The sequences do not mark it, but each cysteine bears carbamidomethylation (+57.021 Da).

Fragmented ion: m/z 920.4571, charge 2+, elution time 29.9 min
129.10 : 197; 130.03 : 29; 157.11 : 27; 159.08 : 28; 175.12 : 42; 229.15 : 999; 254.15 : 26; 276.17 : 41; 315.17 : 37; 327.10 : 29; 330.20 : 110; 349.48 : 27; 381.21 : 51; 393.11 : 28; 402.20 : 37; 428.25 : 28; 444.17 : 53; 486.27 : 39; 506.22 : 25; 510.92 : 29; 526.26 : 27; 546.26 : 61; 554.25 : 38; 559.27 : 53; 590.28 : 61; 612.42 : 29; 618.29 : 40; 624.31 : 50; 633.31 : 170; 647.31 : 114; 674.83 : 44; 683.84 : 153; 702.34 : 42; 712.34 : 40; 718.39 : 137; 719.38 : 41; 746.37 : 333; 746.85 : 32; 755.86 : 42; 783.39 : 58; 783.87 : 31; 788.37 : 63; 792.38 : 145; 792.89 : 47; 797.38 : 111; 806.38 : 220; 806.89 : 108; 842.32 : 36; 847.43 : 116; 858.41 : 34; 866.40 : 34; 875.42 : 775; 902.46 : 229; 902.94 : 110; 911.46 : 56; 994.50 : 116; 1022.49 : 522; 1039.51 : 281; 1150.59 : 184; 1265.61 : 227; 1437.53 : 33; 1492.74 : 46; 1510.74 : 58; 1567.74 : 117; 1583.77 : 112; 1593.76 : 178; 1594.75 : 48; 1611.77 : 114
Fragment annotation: y2 = 229.15, y3 = 330.20, b3 = 315.17, b4 = 402.20, b6 = 546.26, b7 = 647.31, b8 = 746.37, b9 = 875.42, b10 = 1022.49, b11 = 1150.59, b12 = 1265.61, b12^2 = 633.31, b13^2 = 683.84, b14^2 = 712.34, b15 = 1510.74, b15^2 = 755.86, b16 = 1611.77, b16^2 = 806.38, b9-NH3 = 858.41, b12-H2O^2 = 624.31, b13-H2O^2 = 674.83, b15-H2O^2 = 746.85, b16-H2O = 1593.76, b16-NH3 = 1594.75, b16-H2O^2 = 797.38, a8 = 718.39, a9 = 847.43, a10 = 994.50, a16 = 1583.77, precursor-H2O^2 = 911.46, int. SA = 159.08, int. FK = 276.17
Interpretation: RSASGSTVEFKDTGSTPI
Posterior probability: 0.99
Runners-up: none found
Mods: none
Elemental formula: C77H126N22O30
Mass error: -0.7 ppm
Explained intensity: 70%
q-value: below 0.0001
From protein: Iron starvation induced protein (ISIP2A, B7FYL2)
Precursor neutral mass: 1838.900 Da
Stretches of unproven order: R1-A3, G5-S6, P17-I18

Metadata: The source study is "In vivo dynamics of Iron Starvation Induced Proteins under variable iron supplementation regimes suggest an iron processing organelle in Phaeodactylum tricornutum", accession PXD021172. Sample source (organism): Phaeodactylum tricornutum. Recorded for this sample: material: cells. Proteins were cut into peptides with trypsin. Instrument of acquisition: Q Exactive Plus.